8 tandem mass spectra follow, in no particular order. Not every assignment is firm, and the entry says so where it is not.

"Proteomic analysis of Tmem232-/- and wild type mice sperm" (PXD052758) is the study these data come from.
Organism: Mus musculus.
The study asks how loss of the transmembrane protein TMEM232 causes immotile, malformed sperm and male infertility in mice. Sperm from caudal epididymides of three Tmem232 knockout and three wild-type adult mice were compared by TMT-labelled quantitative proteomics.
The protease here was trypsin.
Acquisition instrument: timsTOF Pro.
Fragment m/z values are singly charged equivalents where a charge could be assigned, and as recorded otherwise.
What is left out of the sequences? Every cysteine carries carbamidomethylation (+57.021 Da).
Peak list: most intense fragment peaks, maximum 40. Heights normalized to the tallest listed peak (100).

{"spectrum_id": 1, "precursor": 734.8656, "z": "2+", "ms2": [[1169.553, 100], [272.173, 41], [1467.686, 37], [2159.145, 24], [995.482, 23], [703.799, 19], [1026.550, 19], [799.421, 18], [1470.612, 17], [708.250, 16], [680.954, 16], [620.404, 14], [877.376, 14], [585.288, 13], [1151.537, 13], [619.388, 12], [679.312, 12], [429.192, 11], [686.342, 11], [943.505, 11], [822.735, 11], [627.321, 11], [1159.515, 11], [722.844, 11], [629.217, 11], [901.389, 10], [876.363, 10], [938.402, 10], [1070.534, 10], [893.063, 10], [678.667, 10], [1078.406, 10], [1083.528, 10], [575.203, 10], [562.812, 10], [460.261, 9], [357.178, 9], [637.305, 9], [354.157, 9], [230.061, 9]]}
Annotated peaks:
- y5, 619.388
- y8, 995.482
- y10, 1169.553
- y10^2, 585.288
- y10-H2O, 1151.537
- a2, 272.173
Rank 1: WISSSCEIIAFR (prob. 45%)
Neutral mass: 1467.717 Da

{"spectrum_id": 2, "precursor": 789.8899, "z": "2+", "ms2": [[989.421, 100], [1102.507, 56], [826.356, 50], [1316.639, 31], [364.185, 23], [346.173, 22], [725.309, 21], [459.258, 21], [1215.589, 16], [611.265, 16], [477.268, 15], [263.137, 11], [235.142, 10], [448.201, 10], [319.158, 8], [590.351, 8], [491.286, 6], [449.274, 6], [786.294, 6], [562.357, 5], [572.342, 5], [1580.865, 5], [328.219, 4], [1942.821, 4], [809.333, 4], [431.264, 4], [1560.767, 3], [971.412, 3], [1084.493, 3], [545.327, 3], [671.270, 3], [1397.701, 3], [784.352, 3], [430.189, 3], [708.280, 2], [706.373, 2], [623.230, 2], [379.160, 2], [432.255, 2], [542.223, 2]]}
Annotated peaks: -
Rank 1: no peptide assigned
Neutral mass: 1577.765 Da

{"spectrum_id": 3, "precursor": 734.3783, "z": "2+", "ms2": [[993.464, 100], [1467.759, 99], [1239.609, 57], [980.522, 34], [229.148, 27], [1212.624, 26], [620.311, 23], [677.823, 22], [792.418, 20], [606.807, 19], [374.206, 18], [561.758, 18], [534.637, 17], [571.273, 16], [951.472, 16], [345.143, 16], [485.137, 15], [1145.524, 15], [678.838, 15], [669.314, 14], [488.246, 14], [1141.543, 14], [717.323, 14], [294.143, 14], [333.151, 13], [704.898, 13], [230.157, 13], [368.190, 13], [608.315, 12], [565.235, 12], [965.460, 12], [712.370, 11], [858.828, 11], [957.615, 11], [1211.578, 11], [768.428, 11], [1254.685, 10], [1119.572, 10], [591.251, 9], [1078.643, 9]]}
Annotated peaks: -
Rank 1: no confident match
Neutral mass: 1466.742 Da

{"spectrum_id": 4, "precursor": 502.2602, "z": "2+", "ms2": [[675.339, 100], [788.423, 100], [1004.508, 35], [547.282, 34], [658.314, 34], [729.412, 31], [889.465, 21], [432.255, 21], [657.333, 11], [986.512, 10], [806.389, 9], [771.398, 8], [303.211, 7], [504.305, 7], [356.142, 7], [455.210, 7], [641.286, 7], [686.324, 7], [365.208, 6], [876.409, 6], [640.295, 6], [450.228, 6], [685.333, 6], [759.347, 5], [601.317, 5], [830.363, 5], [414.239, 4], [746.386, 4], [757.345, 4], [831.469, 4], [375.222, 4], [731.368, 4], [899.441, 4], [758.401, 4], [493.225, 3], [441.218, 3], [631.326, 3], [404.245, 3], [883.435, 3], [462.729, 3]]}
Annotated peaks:
- y2, 303.211
- y3, 432.255
- y4, 547.282
- y5, 675.339
- y6, 788.423
- y7, 889.465
- y5-H2O, 657.333
- y5-NH3, 658.314
- y6-NH3, 771.398
Rank 1: NTLQDEKR (prob. 99%)
Neutral mass: 1002.506 Da

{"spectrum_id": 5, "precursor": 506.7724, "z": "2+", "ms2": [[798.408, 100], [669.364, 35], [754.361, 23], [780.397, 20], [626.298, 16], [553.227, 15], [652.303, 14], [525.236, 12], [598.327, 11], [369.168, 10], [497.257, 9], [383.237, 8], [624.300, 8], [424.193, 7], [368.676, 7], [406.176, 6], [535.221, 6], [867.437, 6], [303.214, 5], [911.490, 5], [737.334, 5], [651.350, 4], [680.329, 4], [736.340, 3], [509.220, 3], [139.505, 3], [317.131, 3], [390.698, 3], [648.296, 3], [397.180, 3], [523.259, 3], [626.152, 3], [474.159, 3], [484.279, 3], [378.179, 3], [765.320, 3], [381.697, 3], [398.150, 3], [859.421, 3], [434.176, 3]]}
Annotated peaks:
- y3, 383.237
- y5, 598.327
- y6, 669.364
- y7, 798.408
- y8, 911.490
- y6-H2O, 651.350
- y7-H2O, 780.397
- y7-H2O^2, 390.698
- int ANTH, 424.193
Rank 1: TLEANTHVK (prob. 99%)
Neutral mass: 1011.530 Da

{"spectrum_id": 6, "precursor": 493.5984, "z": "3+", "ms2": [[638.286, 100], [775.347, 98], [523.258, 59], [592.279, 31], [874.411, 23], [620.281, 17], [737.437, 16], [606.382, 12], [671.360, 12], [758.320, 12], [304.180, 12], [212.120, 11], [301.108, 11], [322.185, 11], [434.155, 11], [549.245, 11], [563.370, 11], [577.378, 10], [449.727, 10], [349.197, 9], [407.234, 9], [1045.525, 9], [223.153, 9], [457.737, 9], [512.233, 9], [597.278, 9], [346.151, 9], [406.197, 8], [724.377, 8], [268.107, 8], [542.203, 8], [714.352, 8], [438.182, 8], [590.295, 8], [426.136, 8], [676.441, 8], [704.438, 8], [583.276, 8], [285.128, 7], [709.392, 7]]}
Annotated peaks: -
Rank 1: unassigned
Neutral mass: 1477.773 Da

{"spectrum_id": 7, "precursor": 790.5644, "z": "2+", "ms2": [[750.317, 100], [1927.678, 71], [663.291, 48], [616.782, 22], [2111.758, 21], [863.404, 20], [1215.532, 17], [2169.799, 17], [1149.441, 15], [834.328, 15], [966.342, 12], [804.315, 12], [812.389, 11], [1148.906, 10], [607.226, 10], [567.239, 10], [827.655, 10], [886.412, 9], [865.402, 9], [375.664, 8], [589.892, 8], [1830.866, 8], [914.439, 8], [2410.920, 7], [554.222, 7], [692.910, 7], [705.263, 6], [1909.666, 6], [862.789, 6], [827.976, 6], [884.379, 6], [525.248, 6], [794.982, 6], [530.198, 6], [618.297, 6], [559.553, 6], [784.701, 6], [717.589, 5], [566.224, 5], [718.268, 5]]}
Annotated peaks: -
Rank 1: not identified
Neutral mass: 1579.114 Da

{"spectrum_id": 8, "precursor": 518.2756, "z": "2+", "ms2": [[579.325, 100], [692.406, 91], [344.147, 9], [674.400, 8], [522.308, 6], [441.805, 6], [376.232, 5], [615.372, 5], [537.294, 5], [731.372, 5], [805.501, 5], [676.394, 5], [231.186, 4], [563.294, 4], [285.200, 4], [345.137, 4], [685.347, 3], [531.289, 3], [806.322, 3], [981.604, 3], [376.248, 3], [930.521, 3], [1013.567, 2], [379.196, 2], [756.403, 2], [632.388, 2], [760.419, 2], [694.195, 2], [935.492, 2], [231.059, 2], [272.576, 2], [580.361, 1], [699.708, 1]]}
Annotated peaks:
- y4, 522.308
- y5, 579.325
- y6, 692.406
- y7, 805.501
- b2, 231.059
- b3, 344.147
- y6-H2O, 674.400
Rank 1: DDLLGFSLR (prob. 80%)
Neutral mass: 1034.537 Da